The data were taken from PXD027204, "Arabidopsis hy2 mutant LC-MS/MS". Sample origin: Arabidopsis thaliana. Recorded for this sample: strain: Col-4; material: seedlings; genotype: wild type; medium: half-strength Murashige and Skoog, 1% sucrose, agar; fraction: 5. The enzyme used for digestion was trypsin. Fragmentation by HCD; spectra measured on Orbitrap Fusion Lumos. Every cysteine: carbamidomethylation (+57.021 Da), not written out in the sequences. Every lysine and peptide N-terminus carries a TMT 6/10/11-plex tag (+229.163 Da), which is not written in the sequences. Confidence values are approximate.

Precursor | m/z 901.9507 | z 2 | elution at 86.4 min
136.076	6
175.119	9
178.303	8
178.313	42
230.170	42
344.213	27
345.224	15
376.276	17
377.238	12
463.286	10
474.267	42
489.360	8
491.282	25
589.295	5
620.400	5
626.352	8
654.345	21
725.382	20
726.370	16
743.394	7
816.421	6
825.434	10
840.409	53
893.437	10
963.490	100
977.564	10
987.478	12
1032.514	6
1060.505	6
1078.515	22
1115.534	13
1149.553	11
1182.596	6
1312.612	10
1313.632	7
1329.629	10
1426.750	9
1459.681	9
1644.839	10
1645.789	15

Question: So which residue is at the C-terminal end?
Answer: Residue: arginine (R).

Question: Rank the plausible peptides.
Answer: NFYAN[Deamidated]FQVDEIGR
Match probability: 99%

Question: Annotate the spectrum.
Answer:
963.490,y8
840.409,b5
230.170,tag ion
474.267,y4
344.213,b1
491.282,b2
1078.515,y9
654.345,b3
725.382,b4
345.224,y3
1115.534,b7
987.478,b6
1149.553,y10
463.286,a2
1329.629,b9
1312.612,y11
893.437,precursor-NH3++
175.119,y1
1459.681,y12
626.352,a3
816.421,y7
136.076,imm Y
1060.505,y9-H2O
589.295,y5